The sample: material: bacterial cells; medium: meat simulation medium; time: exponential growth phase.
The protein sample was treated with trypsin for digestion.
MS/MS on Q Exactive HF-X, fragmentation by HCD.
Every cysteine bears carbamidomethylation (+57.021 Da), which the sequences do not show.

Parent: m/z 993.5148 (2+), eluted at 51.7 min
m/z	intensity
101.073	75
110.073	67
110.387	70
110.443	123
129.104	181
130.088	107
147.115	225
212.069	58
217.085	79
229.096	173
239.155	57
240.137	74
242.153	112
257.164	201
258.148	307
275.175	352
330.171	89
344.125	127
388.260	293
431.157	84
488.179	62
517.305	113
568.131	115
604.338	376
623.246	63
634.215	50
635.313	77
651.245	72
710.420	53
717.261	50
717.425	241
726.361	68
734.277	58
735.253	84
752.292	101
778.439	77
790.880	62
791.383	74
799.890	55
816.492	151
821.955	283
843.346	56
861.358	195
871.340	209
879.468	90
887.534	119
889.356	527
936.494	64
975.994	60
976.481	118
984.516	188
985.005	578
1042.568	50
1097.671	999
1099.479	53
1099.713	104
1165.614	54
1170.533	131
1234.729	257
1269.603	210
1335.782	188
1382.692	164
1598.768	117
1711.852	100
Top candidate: NNDSGYTHPLAVISELQK
Reliability: firm, 99%
Elemental formula: C86H136N24O30; Source protein: Acetolactate synthase AlsS (CKN69_12080, A0A5F0MCT4); Location: 360-377; Neutral mass: 1985.015 Da; Peptide ends: one end was not made by the enzyme
Peak assignments:
101.073: imm(Q)
110.073: imm(H)
129.104: y1-H2O
130.088: y1-NH3
147.115: y1
212.069: b2-NH3
217.085: int(SE)
229.096: b2
242.153: int(LQ)
257.164: y2-H2O
258.148: y2-NH3
275.175: y2
330.171: int(ISE)
344.125: b3
388.260: y3
431.157: b4
488.179: b5
517.305: y4
604.338: y5
623.246: a6
634.215: b6-NH3
651.245: b6
717.425: y6
726.361: b14-H2O^2
734.277: b7-H2O
752.292: b7
778.439: y14^2
790.880: b15-H2O^2
791.383: b15-H2O^2+i
799.890: b15^2
816.492: y7
821.955: y15^2
861.358: a8
871.340: b8-H2O
879.468: y16^2
887.534: y8
889.356: b8
936.494: y17^2
984.516: parent-H2O^2
985.005: parent-NH3^2
1097.671: y10
1170.533: b11
1234.729: y11
1269.603: b12
1335.782: y12
1382.692: b13
1598.768: b15
1711.852: b16